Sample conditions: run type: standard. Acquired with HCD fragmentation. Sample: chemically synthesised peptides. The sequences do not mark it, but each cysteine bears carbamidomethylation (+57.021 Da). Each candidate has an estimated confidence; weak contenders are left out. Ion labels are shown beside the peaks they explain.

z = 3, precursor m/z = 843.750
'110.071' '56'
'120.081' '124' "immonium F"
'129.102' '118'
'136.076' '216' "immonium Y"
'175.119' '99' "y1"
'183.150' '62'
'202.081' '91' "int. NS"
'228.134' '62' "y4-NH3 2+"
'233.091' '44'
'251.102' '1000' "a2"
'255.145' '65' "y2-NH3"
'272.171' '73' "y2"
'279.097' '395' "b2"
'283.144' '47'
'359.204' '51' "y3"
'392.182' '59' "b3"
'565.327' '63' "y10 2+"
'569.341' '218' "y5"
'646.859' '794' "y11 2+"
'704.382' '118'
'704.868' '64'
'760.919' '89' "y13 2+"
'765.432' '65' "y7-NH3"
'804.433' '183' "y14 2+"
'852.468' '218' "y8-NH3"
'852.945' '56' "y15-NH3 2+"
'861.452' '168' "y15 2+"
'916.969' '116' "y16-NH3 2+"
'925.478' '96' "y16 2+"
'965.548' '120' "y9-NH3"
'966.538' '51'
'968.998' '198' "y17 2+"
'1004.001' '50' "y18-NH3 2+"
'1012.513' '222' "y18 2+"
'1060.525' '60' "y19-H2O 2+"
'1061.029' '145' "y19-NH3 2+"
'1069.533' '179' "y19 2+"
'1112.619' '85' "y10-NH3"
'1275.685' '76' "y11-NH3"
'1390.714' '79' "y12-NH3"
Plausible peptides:
1. DYLNSSQNSLDYFISGRPISPR, near certain, 99%
Chemical formula: C111H169N31O37 | Theoretical neutral mass: 2528.2296 Da | Backbone bonds with an ion: 14 of 21 | Precursor neutral mass: 2528.228 Da | Order not shown by the fragments: D1-Y2, L10-D11, F13-R17, P18-I19